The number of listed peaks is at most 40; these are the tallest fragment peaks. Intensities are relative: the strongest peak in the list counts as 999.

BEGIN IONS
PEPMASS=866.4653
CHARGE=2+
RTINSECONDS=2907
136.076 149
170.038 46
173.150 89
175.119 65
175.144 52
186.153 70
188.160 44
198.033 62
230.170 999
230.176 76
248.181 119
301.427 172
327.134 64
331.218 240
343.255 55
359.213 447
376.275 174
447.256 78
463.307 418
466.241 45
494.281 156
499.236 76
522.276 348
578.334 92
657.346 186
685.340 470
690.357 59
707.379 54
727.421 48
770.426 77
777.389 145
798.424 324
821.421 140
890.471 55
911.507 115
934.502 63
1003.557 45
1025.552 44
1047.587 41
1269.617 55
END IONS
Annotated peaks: 376.275 y1 +K[TMT6plex] | 463.307 y2 +S | 578.334 y3 +D | 707.379 y4 +E | 821.421 y5 +N | 934.502 y6 +I | 1047.587 y7 +L | 359.213 b1 +[TMT6plex]-E | 522.276 b2 +Y | 685.340 b3 +Y | 798.424 b4 +L | 911.507 b5 +I | 1025.552 b6 +N | 1269.617 b8 +ED | 690.357 y4-NH3 | 331.218 a1 | 494.281 a2 | 657.346 a3 | 770.426 a4 | 327.134 int. YY | 136.076 imm(Y) | 230.170 whole tag
Match: [TMT6plex]-EYYLINEDSK[TMT6plex] 99%
Formula: C73[13C]8H124N14[15N]2O25
Calculated monoisotopic mass: 1730.9133 Da
Precursor error: +1.6 ppm
Explained intensity: 78%
Cleavages seen: 9 of 9
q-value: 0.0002
Protein: FRAS1-related extracellular matrix protein 2 (Frem2, Q6NVD0)
Location: 1765-1774
Neutral mass: 1730.916 Da

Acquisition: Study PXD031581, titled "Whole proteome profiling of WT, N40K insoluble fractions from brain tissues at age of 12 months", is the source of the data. Sample species: Mus musculus. Hippocampus extracted with RIPA; insoluble pellet in 8 M urea/2% SDS, in-gel digestion, TMT labeling, basic pH RP-HPLC into 80 fractions, 2.5 h C18 nanoLC gradient, Q Exactive HF data-dependent MS/MS. Experimental condition: run type: fraction series; material: hippocampus; time: 12 months of age; extract: RIPA-insoluble fraction (8 M urea, 2% SDS); tmt mix: wild type and N40K transgenic; fraction: 36. Digest: trypsin. Recorded with HCD fragmentation (instrument: Q Exactive HF).